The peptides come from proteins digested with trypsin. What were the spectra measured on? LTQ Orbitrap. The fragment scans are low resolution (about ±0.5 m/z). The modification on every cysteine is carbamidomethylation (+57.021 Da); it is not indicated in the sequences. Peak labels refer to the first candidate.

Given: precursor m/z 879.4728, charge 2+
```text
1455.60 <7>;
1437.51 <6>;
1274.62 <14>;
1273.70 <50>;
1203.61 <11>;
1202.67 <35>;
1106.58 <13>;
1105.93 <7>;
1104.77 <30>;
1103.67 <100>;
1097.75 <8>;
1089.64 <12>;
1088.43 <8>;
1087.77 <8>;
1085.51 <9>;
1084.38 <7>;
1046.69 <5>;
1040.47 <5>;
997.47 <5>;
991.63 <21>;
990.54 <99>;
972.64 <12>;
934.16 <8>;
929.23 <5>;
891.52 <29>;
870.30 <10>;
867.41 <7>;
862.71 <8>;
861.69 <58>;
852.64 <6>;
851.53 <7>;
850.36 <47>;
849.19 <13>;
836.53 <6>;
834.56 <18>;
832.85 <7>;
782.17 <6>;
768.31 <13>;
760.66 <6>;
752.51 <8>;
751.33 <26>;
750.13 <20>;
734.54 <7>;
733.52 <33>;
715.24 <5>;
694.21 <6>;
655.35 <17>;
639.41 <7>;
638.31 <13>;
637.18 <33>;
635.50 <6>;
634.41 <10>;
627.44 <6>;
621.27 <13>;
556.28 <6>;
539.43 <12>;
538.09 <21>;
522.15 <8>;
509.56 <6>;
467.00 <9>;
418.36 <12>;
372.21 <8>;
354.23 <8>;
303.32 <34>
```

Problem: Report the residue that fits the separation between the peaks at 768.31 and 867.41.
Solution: A residue mass of 99.07, that of valine (V), matches the observed gap of 99.10.

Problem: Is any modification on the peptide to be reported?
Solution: None to report.

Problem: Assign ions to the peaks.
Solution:
- 303.32: y2+
- 354.23: b3-H2O+
- 372.21: b3+
- 418.36: y3+
- 539.43: b5-NH3+
- 556.28: b5+
- 627.44: a6+
- 634.41: y5+
- 637.18: y12++ or b6-H2O+
- 655.35: b6+
- 694.21: y13++
- 733.52: y6+
- 734.54: y6+ isotope
- 751.33: b7-NH3+
- 752.51: b7-NH3+ isotope
- 768.31: b7+
- 834.56: y7+
- 867.41: b8+
- 870.30: precursor-H2O++
- 891.52: y8+
- 972.64: y9-H2O+
- 990.54: y9+
- 991.63: y9+ isotope
- 1103.67: y10+
- 1104.77: y10+ isotope
- 1106.58: b11-H2O+
- 1202.67: y11+
- 1203.61: y11+ isotope
- 1273.70: y12+
- 1274.62: y12+ isotope
- 1455.60: b14+

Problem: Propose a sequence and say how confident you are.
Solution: ENQIAVIVGTVTDDKR
Confidence: confident, 99%

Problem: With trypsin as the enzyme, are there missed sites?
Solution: The number of missed sites is 1: after K15.

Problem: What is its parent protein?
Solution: Os03g0341100 protein (Os03g0341100, A0A8J8Y877), residues 75 to 90.

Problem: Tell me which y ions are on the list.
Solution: y2, y3, y5, y6, y7, y8, y9, y10, y11, y12 and y13.